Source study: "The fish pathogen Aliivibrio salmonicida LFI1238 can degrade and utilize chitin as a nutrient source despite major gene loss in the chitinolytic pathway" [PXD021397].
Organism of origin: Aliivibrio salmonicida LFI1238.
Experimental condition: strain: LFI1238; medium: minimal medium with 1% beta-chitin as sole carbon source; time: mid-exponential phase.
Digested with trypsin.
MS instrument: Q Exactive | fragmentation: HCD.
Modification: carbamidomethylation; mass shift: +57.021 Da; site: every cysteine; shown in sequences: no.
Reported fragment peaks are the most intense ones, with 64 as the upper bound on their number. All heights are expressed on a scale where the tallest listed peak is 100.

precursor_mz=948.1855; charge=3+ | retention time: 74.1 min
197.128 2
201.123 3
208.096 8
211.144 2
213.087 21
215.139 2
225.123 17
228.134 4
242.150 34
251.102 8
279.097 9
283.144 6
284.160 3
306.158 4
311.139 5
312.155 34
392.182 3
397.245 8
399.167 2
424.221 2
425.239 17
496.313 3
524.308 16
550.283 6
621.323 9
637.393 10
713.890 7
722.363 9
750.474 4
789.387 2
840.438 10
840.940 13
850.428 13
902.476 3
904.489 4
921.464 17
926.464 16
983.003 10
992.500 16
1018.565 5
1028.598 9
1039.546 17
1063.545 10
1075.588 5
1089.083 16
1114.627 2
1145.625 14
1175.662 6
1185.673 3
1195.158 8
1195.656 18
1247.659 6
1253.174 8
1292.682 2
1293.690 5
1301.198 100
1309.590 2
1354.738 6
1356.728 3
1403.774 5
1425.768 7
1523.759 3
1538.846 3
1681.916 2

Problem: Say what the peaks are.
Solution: y2 +MR 306.16, y4 +MI 550.28, y5 +A 621.32, y6 +T 722.36, y7 +Q 850.43, y8 +A 921.46, y9 +A 992.50, y10 +A 1063.55, y12 +AL 1247.66, y14 +FE 1523.76, y15++ +R 840.44, y17++ +GD 926.46, y18++ +L 983.00, y19++ +I 1039.55, y20++ +V 1089.08, y21++ +L 1145.63, y22++ +V 1195.16, y24++ +PD 1301.20, b2 +LQ 242.15, y24-NH3++ 1292.68, b2-NH3 225.12, int PD 213.09, int PDV 312.16, int PDVL 425.24, int PDVLV 524.31, int PDVLVI 637.39, y15++ isotope 840.94, y22++ isotope 1195.66

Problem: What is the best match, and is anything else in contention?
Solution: LQPDVLVILGDRFEALAAAQTAMIMR
Probability: 0.99

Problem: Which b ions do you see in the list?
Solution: b2.

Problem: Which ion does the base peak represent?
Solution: m/z: 1301.198 | Ion: y24++ | Description: the last 24 residues (PDVLVILGDRFEALAAAQTAMIMR), charge 2+